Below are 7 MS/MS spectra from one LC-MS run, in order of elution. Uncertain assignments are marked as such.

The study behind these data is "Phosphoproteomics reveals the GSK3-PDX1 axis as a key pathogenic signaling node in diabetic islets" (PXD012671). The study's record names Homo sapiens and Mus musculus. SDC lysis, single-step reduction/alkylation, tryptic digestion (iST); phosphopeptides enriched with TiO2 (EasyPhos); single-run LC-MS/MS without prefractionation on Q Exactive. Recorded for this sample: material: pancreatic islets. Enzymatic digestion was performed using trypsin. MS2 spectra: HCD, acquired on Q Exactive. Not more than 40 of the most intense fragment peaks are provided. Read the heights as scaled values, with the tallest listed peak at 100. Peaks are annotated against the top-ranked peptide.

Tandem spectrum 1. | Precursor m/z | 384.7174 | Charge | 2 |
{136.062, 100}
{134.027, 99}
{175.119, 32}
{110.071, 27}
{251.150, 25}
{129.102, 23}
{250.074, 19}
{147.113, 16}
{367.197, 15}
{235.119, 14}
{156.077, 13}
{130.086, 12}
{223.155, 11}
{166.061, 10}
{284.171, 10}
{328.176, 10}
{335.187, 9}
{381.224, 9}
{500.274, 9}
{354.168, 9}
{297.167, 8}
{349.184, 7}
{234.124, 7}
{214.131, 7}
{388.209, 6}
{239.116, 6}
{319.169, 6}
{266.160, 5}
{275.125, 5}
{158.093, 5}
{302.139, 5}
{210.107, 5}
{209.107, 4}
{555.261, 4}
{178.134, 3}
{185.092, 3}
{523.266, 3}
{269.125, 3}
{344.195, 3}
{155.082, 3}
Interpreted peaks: no ion series assigned
Proposed peptide: no reliable match
Measured neutral mass: 767.420 Da

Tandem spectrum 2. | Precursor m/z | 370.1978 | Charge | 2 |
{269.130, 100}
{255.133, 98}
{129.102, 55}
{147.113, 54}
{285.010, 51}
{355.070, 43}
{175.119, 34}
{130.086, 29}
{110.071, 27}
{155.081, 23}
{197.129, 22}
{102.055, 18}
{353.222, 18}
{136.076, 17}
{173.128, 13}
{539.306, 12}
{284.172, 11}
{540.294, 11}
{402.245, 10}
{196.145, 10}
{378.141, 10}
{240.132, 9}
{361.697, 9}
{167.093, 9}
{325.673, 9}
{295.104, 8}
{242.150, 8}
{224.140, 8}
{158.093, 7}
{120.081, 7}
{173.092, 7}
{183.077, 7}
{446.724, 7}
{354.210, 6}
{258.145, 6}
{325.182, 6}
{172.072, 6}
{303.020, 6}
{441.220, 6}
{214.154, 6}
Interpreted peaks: no ion series assigned
Proposed peptide: unassigned
Measured neutral mass: 738.381 Da

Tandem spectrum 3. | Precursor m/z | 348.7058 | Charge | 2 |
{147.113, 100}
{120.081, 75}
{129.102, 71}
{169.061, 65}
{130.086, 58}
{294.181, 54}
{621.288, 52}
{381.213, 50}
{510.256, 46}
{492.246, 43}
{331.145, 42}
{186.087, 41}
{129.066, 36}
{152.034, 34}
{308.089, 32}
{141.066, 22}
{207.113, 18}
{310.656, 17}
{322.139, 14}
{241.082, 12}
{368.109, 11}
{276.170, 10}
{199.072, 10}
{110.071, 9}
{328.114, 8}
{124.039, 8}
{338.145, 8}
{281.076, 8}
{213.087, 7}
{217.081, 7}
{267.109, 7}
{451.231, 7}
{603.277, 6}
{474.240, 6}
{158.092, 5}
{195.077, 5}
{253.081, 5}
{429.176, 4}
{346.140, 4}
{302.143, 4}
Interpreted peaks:
147.113	y1
169.061	b2
451.231	b5
129.102	y1-H2O
130.086	y1-NH3
152.034	b2-NH3
141.066	a2
Proposed peptide: [Gln->pyro-Glu]-QGPKGVK
Confidence: 0.35
Competing matches: none close
Measured neutral mass: 695.397 Da

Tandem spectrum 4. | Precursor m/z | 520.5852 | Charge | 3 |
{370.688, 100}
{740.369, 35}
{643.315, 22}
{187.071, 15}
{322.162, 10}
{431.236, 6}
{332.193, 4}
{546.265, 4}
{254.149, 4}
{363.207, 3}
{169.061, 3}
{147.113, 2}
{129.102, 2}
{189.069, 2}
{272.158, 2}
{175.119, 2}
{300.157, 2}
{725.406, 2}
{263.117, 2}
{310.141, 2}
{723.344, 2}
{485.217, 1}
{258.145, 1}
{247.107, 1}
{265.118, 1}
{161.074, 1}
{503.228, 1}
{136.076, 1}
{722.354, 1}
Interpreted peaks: no ion series assigned
Proposed peptide: no confident match
Measured neutral mass: 1558.734 Da
A peptide near this m/z would explain some peaks: EGIPPDQQR (2+, m/z 520.26): y1 175.119, b2 187.071, b3 300.157, y3 431.236, y4 546.265, y5 643.315, y6 740.369

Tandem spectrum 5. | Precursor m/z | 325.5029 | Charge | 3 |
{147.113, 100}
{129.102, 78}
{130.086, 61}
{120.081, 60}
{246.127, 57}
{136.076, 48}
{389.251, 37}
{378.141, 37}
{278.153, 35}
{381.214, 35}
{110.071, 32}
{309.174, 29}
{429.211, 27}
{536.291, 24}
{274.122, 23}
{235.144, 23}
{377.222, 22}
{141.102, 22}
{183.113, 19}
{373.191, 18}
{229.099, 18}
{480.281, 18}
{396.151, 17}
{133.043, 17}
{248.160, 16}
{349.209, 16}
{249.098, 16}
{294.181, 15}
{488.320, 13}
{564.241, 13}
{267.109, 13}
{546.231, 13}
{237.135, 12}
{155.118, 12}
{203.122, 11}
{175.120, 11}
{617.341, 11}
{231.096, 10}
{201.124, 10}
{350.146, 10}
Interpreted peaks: no ion series assigned
Proposed peptide: unassigned
Measured neutral mass: 973.487 Da

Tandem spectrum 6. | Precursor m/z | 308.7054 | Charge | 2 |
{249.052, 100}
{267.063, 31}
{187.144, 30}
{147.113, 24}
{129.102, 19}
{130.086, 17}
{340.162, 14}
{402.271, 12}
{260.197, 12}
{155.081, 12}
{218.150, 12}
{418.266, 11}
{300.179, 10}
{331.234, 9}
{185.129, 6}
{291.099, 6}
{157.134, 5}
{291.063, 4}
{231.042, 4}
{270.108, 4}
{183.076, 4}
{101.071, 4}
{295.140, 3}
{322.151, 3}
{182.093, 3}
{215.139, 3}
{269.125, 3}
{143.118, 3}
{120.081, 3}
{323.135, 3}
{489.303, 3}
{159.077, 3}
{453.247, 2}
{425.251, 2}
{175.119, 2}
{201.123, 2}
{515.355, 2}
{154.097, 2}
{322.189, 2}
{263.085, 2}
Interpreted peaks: no ion series assigned
Proposed peptide: no peptide assigned
Measured neutral mass: 615.396 Da

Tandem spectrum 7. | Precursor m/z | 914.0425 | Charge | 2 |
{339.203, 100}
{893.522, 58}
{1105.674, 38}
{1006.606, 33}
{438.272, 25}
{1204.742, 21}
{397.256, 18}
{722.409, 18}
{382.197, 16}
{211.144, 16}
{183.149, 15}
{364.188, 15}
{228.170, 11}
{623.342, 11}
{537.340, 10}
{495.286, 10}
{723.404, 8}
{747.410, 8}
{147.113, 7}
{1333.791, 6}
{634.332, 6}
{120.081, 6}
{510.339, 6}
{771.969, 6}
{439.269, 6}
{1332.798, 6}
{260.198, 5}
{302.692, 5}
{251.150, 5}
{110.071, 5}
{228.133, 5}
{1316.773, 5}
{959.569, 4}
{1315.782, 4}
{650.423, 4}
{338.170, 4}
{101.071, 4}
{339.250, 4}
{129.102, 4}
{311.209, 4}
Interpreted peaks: no ion series assigned
Proposed peptide: unassigned
Measured neutral mass: 1826.070 Da